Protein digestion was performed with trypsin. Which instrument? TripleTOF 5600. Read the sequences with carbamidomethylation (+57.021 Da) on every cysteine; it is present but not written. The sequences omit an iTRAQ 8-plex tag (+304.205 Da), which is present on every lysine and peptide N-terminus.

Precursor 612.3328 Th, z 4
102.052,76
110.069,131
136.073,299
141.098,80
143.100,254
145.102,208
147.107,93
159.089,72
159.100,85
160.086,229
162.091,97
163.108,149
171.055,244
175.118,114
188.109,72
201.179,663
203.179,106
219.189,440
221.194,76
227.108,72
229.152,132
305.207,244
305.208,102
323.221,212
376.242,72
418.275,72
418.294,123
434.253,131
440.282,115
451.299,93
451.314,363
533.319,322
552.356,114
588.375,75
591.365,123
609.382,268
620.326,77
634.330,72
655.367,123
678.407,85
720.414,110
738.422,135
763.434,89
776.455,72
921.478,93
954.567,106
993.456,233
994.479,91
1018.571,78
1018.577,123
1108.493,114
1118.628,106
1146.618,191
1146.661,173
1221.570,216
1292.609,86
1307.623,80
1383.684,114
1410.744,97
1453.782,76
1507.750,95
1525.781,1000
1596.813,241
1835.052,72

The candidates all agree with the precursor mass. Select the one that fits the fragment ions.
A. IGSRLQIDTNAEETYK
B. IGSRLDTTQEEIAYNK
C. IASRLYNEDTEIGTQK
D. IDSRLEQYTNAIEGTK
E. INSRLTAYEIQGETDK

D: IDSRLEQYTNAIEGTK.

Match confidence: 0.90
Peak assignments:
- immonium Y, 136.073
- b1, 418.294
- y1, 451.314
- b2, 533.319
- y2, 552.356
- y3-H2O, 591.365
- y3, 609.382
- y4-H2O, 720.414
- y4, 738.422
- b4, 776.455
- b6, 1018.577
- b7, 1146.618
- b9, 1410.744
- b10-NH3, 1507.750